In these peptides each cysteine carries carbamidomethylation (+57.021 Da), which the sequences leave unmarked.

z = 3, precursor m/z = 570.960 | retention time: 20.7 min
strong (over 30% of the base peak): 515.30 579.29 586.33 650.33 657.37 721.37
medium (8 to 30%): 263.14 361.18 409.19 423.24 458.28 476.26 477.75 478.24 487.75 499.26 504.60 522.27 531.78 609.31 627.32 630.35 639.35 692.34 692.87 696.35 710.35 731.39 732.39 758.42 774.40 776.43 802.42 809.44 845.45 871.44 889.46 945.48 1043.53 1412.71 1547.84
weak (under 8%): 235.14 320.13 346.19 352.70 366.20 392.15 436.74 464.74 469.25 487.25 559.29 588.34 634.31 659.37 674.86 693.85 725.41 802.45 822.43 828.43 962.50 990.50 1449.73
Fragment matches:
y3 +M(+15.99)SR: 409.19
y4 +L: 522.27
y5 +G: 579.29
y6 +A: 650.33
y7 +A: 721.37
y7++: 361.18
y8 +T: 822.43
y14++: 696.35
y16++ +VG: 774.40
b2 +YV: 263.14
b4 +GR: 476.26
b7 +PAS: 731.39
b8 +A: 802.42
b9 +S: 889.46
b10 +T: 990.50
b15: 1449.73
y3-NH3: 392.15
y4-CH4SO: 458.28
y5-CH4SO: 515.30
y6-CH4SO: 586.33
y7-CH4SO: 657.37
y8-CH4SO: 758.42
y9-CH4SO: 845.45
y13-H2O++: 609.31
b6-NH3: 627.32
b9-H2O: 871.44
b10-NH3++: 487.25
b11-H2O: 1043.53
a2: 235.14
a10: 962.50
Peptide: YVGRPASASTAAGLM(+15.99)SR
Reliability: 99%
Runners-up: nothing close
Cleavages seen: 13 of 16
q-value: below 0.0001
Organism: Caulobacter vibrioides

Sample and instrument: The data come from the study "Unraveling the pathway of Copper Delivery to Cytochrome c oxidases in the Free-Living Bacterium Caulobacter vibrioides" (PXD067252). In terms of species, the sample is from Caulobacter vibrioides NA1000. Washed cell pellets lysed by pressure disruption with 0.01% SDS; FASP with DTT/iodoacetamide and overnight trypsin digestion; nanoElute C18 25 cm nano-LC coupled to timsTOF Pro, DDA-PASEF, Mascot search. Sample conditions: strain: NA1000; material: whole cells. The peptides result from digestion with trypsin. For these measurements the instrument was timsTOF Pro.